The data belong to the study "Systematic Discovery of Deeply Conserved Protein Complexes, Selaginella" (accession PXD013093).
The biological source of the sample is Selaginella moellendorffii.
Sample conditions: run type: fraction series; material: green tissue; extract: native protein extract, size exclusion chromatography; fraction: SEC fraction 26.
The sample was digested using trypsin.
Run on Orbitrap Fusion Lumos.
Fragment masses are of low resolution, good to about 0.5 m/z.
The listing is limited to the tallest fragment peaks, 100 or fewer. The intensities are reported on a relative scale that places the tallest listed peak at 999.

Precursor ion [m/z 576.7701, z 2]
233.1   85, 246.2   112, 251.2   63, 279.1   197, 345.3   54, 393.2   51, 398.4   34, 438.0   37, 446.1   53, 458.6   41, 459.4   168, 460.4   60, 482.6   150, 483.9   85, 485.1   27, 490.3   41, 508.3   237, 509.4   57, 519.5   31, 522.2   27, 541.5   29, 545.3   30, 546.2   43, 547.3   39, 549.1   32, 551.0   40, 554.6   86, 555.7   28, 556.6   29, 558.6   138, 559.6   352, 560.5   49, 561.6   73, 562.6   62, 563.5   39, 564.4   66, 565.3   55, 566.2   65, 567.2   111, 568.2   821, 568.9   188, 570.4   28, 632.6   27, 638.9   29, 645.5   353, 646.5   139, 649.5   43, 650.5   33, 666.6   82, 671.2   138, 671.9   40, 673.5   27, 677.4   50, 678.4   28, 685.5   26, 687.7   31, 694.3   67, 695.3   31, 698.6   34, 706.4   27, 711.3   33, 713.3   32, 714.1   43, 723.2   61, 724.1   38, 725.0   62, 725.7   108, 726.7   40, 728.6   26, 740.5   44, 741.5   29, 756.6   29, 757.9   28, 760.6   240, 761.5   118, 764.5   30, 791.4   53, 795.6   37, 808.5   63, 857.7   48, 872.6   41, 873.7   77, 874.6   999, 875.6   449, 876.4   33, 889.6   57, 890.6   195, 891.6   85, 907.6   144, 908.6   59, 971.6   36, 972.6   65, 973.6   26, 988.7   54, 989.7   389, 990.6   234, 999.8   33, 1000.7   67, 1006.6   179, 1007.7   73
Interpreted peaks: 246.2 (y2); 251.2 (a2); 279.1 (b2); 345.3 (y3); 393.2 (b3); 459.4 (y4); 460.4 (y4 iso1); 490.3 (b4-18); 508.3 (b4); 509.4 (b4 iso1); 568.2 (precursor-18(2+)); 645.5 (y5); 646.5 (y5 iso1); 677.4 (b5-17); 678.4 (b5-17 iso1); 760.6 (y6); 761.5 (y6 iso1); 791.4 (b6-17); 808.5 (b6); 874.6 (y7); 875.6 (y7 iso1); 890.6 (b7-17); 891.6 (b7-17 iso1); 907.6 (b7); 908.6 (b7 iso1); 971.6 (y8-18); 989.7 (y8); 990.6 (y8 iso1); 1006.6 (b8); 1007.7 (b8 iso1)
Match: YDNDWNVVK
Estimated probability: 99%
Formula: C52H73N13O17
Precursor error: +0.8 ppm
Backbone bonds with an ion: 8 of 8
Measured neutral mass: 1151.526 Da